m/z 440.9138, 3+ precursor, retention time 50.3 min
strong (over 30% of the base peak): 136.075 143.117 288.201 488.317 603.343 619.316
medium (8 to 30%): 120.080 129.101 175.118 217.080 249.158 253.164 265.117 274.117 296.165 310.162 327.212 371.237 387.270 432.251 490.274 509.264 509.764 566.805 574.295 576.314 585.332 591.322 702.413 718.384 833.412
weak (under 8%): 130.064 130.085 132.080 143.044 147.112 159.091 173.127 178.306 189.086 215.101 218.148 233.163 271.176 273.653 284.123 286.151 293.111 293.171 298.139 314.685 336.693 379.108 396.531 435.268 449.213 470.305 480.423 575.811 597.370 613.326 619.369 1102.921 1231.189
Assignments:
Imm-Y 136.08
a1+ 143.12
y1+ 175.12
int DT-CO 189.09
int VD 215.10
int DT 217.08
int YE-CO 265.12
y2-NH3+ 271.18
y2+ 288.20
int YE 293.11
y5-H2O++ 293.17
b4++ 310.16
b2+ 327.21
y3+ 387.27
int RYE 449.21
y4-H2O+ 470.31
y4+ 488.32
b3+ 490.27
y9-H2O++ 566.81
y9++ 575.81
y5-H2O+ 585.33
a4+ 591.32
y5+ 603.34
b4+ 619.32
y6+ 702.41
b5+ 718.38
b6+ 833.41
Possible sequences:
#1 [Carbamidomethyl]-LRYEVDTVLR (85%)
PTMs: carbamidomethylation on the N-terminus
Mass error: -0.1 ppm
Intensity explained: 64%
Bond coverage: 9 of 9
Species: Homo sapiens
Measured neutral mass: 1319.720 Da
Residues whose order the peaks leave open: none

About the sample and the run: The sample analysed here came from Homo sapiens. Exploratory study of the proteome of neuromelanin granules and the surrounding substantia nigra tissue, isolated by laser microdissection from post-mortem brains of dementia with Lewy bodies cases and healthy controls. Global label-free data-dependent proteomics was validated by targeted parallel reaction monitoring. Enzymatic digestion was performed using trypsin. Acquired on Orbitrap Fusion Lumos with HCD.